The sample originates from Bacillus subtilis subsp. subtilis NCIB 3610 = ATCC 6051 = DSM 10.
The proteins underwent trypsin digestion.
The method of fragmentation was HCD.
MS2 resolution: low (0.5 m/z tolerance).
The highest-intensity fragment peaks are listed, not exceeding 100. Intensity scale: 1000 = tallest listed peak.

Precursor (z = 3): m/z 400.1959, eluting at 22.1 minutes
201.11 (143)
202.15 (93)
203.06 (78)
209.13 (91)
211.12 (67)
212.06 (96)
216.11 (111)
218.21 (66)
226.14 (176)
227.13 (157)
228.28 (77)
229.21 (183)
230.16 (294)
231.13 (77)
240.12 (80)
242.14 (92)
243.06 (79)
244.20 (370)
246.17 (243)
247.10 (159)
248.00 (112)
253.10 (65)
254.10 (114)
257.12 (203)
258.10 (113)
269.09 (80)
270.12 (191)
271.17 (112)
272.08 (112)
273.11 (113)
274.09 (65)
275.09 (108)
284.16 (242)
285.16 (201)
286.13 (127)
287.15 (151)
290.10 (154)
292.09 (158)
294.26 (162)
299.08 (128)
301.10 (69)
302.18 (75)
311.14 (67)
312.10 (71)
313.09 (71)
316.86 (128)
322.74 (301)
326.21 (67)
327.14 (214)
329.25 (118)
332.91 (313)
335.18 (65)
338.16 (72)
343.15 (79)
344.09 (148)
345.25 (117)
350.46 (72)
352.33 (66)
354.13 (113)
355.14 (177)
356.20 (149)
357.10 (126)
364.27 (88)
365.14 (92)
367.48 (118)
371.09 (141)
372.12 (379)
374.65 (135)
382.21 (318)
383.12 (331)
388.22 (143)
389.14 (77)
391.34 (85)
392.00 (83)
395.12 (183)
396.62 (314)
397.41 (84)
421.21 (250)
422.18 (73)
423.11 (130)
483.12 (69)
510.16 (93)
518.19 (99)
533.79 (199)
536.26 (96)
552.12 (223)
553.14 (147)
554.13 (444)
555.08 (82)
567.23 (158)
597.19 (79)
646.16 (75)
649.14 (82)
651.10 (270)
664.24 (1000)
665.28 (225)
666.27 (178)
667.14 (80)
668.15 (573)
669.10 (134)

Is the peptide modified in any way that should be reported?
No.

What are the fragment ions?
- y_2 +FK, 294.26
- y_3 +T, 395.12
- y_4 +D, 510.16
- y_5 +G, 567.23
- y_5^2, 284.16
- y_6 +P, 664.24
- y_6^2, 332.91
- y_7^2 +K, 396.62
- b_2 +DQ, 244.20
- b_5^2 +YKP, 316.86
- y_6 iso1, 665.28

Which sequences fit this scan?
DQYKPGDTFK
ID confidence: 99%
Alternatives: -